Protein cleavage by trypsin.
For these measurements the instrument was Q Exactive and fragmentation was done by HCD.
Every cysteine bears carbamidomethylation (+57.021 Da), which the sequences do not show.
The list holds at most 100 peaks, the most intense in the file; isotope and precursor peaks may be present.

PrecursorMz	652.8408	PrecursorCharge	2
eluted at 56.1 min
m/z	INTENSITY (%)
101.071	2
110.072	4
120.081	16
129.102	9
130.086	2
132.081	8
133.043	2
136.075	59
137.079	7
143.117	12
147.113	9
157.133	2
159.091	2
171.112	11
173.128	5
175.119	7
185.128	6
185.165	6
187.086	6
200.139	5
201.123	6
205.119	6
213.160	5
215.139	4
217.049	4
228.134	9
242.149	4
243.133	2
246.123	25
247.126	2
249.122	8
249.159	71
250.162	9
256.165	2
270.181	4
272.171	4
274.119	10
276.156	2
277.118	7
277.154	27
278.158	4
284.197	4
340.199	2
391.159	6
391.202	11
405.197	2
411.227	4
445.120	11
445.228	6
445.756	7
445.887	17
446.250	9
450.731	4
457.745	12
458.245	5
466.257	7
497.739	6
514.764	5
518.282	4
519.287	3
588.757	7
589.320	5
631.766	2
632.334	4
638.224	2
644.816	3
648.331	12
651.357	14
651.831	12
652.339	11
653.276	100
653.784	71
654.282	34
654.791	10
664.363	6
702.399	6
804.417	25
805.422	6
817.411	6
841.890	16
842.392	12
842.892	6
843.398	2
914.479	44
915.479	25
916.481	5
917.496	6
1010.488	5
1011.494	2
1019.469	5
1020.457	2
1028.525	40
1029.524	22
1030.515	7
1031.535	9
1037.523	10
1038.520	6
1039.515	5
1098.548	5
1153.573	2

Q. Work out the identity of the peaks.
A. 147.113 y1, 276.156 y2, 405.197 y3, 518.282 y4, 589.320 y5, 702.399 y6, 914.479 y8, 457.745 y8++, 1028.525 y9, 514.764 y9++, 277.154 b2, 391.202 b3, 129.102 y1-H2O, 130.086 y1-NH3, 249.159 a2, 136.075 immonium Y, 137.079 immonium Y isotope, 250.162 a2 isotope, 278.158 b2 isotope, 458.245 y8++ isotope, 915.479 y8 isotope, 916.481 y8 2nd isotope, 1029.524 y9 isotope

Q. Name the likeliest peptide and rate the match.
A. {"YINPDLALEEK": "99%"}